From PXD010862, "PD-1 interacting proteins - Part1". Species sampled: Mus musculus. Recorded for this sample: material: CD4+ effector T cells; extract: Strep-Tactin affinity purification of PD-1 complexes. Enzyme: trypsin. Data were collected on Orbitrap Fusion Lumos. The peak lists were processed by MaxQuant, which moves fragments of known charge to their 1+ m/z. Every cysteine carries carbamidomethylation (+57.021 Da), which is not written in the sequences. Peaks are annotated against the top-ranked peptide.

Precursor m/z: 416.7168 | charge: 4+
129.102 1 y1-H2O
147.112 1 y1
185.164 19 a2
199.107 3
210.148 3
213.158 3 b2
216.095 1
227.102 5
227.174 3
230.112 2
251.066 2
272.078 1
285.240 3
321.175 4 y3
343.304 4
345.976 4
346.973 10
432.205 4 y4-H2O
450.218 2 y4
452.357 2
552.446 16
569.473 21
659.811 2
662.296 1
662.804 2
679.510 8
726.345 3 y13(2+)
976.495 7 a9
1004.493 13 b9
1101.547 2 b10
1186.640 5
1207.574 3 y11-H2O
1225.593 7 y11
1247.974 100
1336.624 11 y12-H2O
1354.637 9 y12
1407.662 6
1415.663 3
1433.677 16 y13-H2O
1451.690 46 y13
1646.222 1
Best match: LVPELDTVVPLESSK + a calcium ion in place of two protons (+37.947 Da) (site open)
Assignment confidence: probable, 90%
Other candidates: none in contention
Taxon: Mus musculus
Neutral mass: 1662.838 Da